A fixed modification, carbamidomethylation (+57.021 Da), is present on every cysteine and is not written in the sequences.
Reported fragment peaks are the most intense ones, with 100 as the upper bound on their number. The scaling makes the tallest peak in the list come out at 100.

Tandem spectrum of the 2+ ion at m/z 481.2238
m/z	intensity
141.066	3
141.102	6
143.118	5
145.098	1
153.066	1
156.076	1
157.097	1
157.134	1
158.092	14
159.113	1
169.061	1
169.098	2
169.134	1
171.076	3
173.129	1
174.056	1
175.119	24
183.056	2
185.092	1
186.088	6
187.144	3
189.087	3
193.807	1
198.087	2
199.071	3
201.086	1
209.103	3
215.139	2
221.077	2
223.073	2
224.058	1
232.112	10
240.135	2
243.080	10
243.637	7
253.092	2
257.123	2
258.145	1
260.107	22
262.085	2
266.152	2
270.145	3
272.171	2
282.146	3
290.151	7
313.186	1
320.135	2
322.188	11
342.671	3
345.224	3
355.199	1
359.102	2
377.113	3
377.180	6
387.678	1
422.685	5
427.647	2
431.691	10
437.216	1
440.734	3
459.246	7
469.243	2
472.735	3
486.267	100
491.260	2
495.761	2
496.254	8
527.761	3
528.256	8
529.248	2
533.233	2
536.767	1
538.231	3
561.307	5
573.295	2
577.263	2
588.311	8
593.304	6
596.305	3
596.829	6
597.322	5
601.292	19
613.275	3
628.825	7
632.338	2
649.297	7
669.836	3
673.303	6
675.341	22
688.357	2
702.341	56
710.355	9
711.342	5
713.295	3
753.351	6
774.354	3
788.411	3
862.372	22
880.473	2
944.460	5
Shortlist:
1) VCTN(+0.98)PVDR: 99%
Modifications: deamidation on N4
Formula: C38H64N12O15S
Calculated monoisotopic mass: 960.4335 Da
Bond coverage: 5 of 7
Protein: General transcription factor 3C polypeptide 5 (GTF3C5, Q9Y5Q8)
Organism: Homo sapiens
Measured neutral mass: 960.433 Da
Order not shown by the fragments: P5-D7
Annotation:
158.092: y1-NH3
175.119: y1
232.112: a2
243.637: y4 2+
260.107: b2
262.085: int(CT)
342.671: y6-H2O 2+
359.102: int(CTN(+0.98)-H2O)
377.113: int(CTN(+0.98))
422.685: y7-H2O 2+
431.691: y7 2+
469.243: y4-NH3
486.267: y4
601.292: y5
702.341: y6
862.372: y7

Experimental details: Sample: Homo sapiens. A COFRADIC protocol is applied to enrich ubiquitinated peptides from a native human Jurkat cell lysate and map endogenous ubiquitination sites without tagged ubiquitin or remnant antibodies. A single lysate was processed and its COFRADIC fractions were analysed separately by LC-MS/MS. Sample conditions: run type: fraction series; strain: Jurkat; material: cell lysate; extract: ubiquitinated peptides (COFRADIC enrichment); method: Q Exactive. Digestion of the proteins employed trypsin. Ions fragmented via HCD.